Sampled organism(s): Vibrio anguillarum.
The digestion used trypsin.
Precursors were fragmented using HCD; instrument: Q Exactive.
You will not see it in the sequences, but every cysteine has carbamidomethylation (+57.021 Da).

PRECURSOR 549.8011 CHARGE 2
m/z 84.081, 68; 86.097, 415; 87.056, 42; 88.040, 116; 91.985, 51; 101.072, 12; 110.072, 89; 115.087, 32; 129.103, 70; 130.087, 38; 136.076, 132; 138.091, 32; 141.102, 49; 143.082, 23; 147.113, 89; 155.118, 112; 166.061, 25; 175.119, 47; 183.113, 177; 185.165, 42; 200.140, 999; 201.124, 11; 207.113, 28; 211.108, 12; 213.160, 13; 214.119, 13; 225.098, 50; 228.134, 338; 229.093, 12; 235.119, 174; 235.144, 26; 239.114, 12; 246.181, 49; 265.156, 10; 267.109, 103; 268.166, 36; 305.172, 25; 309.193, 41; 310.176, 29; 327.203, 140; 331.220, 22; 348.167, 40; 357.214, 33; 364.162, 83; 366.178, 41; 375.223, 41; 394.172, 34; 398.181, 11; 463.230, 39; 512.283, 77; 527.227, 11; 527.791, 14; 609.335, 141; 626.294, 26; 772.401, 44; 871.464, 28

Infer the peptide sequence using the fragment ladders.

A neutral mass of 1097.588 Da follows from the precursor at m/z 549.8011 with charge 2+.

y ions, from the C-terminus, starting at water plus a proton (19.018):
y1 147.113: +128.095 = K
y2 246.181: +99.068 = V
y3 375.223: +129.042 = E
y4 512.283: +137.060 = H
y5 609.335: +97.052 = P
y6 772.401: +163.066 = Y
y7 871.464: +99.063 = V
From the end of the y ladder to the whole peptide (MH+): 227.13 = a mass that would fit A + R, or L/I + N, or Q + V

b ladder, read from the N-terminal end, beginning with a proton (1.007):
b2 228.134: +227.127 = a mass that would fit A + R, or L/I + N, or Q + V
b3 327.203: +99.069 = V

These steps get as far as (227.127 Da)VYPHEVK, leaving the gaps open.

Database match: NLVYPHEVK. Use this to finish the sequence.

- NL: calculated 227.127, observed 227.127
Calculated mass 1097.587 Da; observed 1097.588 Da.

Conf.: high, 99%
Assignments: 84.08 K-NH3 immonium; 86.10 L/I immonium; 87.06 a1; 110.07 H immonium; 129.10 y1-H2O; 130.09 y1-NH3; 136.08 Y immonium; 147.11 y1; 185.17 internal LV-CO; 200.14 a2; 211.11 b2-NH3; 213.16 internal LV; 228.13 b2; 235.12 internal PH; 239.11 internal HE-CO; 246.18 y2; 267.11 internal HE; 305.17 y5++; 309.19 b3-H2O; 310.18 b3-NH3; 327.20 b3; 348.17 internal HEV-H2O; 357.21 y3-H2O; 364.16 internal PHE; 366.18 internal HEV; 375.22 y3; 398.18 internal YPH; 463.23 internal PHEV; 512.28 y4; 527.23 internal YPHE; 609.34 y5; 772.40 y6; 871.46 y7